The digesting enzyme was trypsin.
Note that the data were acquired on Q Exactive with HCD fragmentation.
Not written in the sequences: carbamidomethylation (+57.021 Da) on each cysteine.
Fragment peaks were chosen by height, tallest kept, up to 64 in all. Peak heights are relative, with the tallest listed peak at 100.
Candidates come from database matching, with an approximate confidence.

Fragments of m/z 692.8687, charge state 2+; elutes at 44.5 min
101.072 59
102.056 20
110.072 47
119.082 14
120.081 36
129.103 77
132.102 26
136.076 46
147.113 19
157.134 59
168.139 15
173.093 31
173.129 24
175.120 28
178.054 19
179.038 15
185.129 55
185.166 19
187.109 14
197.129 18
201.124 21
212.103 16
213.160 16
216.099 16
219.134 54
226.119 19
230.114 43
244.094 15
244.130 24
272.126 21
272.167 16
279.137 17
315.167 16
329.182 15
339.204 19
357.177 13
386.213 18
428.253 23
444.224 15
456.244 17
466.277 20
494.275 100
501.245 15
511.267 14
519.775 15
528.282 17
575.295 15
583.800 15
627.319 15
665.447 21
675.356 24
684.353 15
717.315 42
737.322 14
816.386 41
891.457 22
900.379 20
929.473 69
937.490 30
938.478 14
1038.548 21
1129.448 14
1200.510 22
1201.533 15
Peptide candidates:
1. LADGVLVTDDNPR 0.90
PTMs: none | Formula: C58H97N17O22 | Cleavages seen: 9 of 12 | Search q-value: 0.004 | Precursor neutral mass: 1383.723 Da | Order taken from the database: L1-A2, D3-G4, T8-D9
Fragment annotation: 175.120 = y1, 272.167 = y2, 386.213 = y3, 501.245 = y4, 717.315 = y6, 816.386 = y7, 929.473 = y8, 185.129 = b2, 357.177 = b4, 456.244 = b5, 627.319 = y12-H2O 2+, 157.134 = a2, 329.182 = a4, 428.253 = a5, 684.353 = prec-NH3 2+, 244.094 = int(ADG), 272.126 = int(DGV)